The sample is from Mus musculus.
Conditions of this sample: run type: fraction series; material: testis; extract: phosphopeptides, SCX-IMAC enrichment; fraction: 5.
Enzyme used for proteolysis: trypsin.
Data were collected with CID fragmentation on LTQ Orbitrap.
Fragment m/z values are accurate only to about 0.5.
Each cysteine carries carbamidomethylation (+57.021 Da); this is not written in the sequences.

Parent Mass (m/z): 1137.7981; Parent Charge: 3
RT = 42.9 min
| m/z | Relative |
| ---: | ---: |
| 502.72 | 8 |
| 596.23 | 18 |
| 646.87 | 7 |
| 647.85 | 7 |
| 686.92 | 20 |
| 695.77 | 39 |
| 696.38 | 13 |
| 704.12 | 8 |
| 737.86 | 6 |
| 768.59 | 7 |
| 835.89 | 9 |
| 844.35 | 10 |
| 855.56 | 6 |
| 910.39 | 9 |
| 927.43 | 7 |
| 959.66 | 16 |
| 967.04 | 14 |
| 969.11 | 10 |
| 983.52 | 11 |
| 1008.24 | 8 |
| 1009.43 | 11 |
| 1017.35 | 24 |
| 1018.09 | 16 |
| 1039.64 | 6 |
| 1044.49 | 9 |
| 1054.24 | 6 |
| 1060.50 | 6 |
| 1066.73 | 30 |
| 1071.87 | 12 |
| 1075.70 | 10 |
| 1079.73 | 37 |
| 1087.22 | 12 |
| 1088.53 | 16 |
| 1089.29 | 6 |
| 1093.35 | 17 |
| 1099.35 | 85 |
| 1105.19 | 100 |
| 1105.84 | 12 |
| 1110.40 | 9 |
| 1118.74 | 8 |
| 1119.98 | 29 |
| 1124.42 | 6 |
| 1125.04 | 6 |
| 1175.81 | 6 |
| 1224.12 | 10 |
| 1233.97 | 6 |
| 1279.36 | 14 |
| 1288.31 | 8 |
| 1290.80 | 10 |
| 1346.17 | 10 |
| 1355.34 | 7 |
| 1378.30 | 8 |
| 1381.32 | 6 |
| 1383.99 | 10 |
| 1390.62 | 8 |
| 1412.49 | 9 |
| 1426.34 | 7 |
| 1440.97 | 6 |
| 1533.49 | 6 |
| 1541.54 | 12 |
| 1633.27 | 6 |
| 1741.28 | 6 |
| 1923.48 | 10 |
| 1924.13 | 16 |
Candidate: LSENSGDENMSDVTFDS[+79.9663]LPSS[+79.9663]PSSATPHSQK
P(correct): 0.60
Next best: LSENSGDENMSDVTFDS[+79.9663]LPS[+79.9663]SPSSATPHSQK (confidence 0.15); LSENSGDENMSDVTFDS[+79.9663]LPSSPS[+79.9663]SATPHSQK (confidence 0.05)
Same sequence; the site is what is uncertain.
Precursor neutral mass: 3410.372 Da
Explained peaks, taking the likeliest candidate: 596.23 (y5); 646.87 (y13-H3PO4 2+); 695.77 (y13 2+); 768.59 (y7); 835.89 (y15 2+); 844.35 (y16-H3PO4 2+); 855.56 (y8); 967.04 (y17 2+); 1017.35 (y18 2+); 1039.64 (y10); 1066.73 (y19 2+); 1075.70 (y20-H3PO4 2+); 1105.19 (precursor-H3PO4 3+); 1124.42 (y20 2+); 1233.97 (y22 2+); 1279.36 (b12 or b23 2+); 1290.80 (y23 2+); 1346.17 (y24-H2O 2+); 1355.34 (y24 2+); 1378.30 (b13); 1390.62 (y13); 1412.49 (y25 2+); 1440.97 (y26 2+); 1541.54 (y28 2+); 1633.27 (b30 2+)